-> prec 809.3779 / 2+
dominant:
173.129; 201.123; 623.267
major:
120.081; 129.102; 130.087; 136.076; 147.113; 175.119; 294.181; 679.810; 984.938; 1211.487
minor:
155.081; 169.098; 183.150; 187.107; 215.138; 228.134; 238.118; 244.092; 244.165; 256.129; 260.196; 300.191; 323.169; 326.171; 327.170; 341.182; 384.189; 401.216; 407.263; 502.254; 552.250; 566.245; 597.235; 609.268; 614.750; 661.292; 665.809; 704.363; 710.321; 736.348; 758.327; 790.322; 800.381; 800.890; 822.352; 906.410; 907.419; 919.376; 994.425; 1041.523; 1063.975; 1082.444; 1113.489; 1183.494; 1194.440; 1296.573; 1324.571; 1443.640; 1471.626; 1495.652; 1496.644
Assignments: 120.081: F immonium; 129.102: y1-H2O; 130.087: y1-NH3; 136.076: Y immonium; 147.113: y1; 294.181: y2; 407.263: y3; 597.235: b9-H2O 2+; 661.292: b5; 790.322: b6; 800.381: parent-H2O 2+; 800.890: parent-H2O 2+ isotope; 919.376: b7; 1082.444: b8; 1183.494: y9-H2O; 1194.440: b9-NH3; 1211.487: b9; 1296.573: a10; 1324.571: b10; 1443.640: y11-H2O; 1471.626: b11
Interpretation: RPYEDEEYEIFK, 0.99
Mods: none | Bonds covered: 7 of 11 | From protein: RRM domain-containing protein (hrpc-1, Q9TZI2) | Precursor neutral mass: 1616.741 Da

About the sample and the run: Species in the dataset: Caenorhabditis elegans and Homo sapiens. Peptides were produced with trypsin as the protease. MS2 spectra: HCD, acquired on Q Exactive HF.